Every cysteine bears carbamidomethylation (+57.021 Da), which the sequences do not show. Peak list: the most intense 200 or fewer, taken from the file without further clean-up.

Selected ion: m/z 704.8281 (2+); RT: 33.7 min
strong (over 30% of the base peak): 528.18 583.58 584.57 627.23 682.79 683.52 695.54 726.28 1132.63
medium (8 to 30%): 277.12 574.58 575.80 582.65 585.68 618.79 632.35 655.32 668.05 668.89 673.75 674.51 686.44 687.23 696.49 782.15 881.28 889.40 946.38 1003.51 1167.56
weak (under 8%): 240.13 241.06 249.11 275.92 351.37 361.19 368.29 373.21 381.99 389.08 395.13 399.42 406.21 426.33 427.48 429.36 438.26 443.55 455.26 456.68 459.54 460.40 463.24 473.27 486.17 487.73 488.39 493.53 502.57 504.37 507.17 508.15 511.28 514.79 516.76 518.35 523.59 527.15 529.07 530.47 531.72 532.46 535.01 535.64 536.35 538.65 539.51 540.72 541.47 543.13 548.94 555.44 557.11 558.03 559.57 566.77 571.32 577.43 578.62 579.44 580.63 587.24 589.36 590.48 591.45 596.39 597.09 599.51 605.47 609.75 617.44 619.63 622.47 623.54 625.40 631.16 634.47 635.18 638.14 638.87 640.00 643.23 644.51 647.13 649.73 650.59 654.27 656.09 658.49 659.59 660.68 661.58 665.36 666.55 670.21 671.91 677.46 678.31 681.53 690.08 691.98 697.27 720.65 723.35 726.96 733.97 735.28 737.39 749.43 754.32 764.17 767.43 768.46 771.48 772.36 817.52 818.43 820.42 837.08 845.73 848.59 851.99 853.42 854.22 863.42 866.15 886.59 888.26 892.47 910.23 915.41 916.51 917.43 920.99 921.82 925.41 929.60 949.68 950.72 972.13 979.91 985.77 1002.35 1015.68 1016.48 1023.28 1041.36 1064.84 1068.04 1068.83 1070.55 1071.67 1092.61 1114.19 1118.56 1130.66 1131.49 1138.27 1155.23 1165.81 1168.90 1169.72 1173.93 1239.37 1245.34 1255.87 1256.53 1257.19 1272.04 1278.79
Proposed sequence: FEEGGYVVCNTK[Label:13C(6)] (99%)
Monoisotopic mass: 1407.6436 Da
Intensity explained: 31%
Bond coverage: 8 of 11
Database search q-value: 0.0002
Taxon: Mus musculus
Fragment ions: 249.11: a2; 277.12: b2; 368.29: y3; 406.21: b3; 463.24: b4; 528.18: y4; 529.07: y4 isotope; 627.23: y5; 695.54: parent-18^2+; 726.28: y6; 764.17: b7-18; 782.15: b7; 881.28: b8; 889.40: y7; 946.38: y8; 1003.51: y9; 1041.36: b9; 1132.63: y10

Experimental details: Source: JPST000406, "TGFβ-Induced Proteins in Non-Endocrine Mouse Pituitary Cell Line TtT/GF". Species sampled: Mus musculus. Sample conditions: strain: TtT/GF; material: cultured cells; silac mix: vehicle (light) and SB431542 TGFβ receptor I inhibitor (heavy); fraction: fraction 3. enzyme=trypsin. Analysis was carried out on LTQ Orbitrap. Low-resolution MS/MS; allow 0.5 m/z on fragment masses.